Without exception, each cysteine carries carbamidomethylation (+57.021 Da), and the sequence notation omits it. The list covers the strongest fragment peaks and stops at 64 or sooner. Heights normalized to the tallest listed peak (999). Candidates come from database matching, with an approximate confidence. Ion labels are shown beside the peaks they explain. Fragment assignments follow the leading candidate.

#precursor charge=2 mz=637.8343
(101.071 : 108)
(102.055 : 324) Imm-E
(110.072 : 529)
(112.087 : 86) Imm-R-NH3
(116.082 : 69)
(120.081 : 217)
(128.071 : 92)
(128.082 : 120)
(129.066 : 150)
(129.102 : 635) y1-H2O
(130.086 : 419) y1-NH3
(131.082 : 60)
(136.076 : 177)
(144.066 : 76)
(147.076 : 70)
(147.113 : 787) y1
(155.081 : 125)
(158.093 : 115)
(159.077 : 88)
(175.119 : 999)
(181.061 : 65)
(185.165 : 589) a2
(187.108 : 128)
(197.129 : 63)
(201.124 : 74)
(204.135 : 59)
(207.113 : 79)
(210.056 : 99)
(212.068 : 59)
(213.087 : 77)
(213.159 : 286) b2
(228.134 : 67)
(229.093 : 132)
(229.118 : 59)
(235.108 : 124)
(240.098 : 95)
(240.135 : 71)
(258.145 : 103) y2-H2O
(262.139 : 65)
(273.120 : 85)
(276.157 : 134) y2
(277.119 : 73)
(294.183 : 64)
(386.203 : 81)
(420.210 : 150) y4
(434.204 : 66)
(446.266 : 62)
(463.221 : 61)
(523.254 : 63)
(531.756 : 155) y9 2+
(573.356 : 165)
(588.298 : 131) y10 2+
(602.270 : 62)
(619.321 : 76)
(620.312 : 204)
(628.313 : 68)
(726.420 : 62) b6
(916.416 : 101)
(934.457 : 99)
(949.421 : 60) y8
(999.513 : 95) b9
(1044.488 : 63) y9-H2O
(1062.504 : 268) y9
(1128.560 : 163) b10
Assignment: VIIERDESGEK
Assignment confidence: very strong, 99%
Also possible: none
Modified residues: none; Formula: C53H91N15O21; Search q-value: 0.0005; Protein: SET domain-containing protein (CELE_ZK1053.4, O45995); Organism: Caenorhabditis elegans

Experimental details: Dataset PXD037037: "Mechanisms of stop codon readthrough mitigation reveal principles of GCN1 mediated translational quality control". The study's record names Caenorhabditis elegans and Homo sapiens. Protein digestion was performed with trypsin. Instrument = Q Exactive HF; fragmentation = HCD.